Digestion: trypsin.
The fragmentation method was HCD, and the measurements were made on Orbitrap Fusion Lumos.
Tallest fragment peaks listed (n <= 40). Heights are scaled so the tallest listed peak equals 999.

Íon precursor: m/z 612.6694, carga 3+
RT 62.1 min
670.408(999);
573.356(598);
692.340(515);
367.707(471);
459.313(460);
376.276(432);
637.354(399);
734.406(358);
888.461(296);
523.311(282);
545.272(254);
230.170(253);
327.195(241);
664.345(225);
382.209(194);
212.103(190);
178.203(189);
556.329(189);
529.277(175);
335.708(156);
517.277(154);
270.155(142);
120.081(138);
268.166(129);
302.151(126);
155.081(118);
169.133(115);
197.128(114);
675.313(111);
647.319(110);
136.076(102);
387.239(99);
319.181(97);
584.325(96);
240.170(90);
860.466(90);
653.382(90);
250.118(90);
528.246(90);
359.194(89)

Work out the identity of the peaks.
y1 376.276; y2 523.311; y3 637.354; y3++ 319.181; y4 734.406; y4++ 367.707; b3 302.151; b5 529.277; b6 692.340; b8 888.461; y2-CH4SO 459.313; y3-CH4SO 573.356; y4-CH4SO 670.408; y4-CH4SO++ 335.708; y4-NH3++ 359.194; b6-NH3 675.313; a6 664.345; a8 860.466; internal-PGI 268.166; internal-PGIN 382.209; internal-PGINY 545.272; immonium F 120.081; immonium Y 136.076; whole tag 230.170

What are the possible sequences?
1. FPGINYPVLTPNM[+15.9949]K[+229.1629] 99%

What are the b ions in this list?
b3, b5, b6 and b8.

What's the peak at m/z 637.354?
You are looking at y3 at m/z 637.354, which corresponds to the last 3 residues (NMK), charge 1+.

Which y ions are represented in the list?
y1, y2, y3 and y4.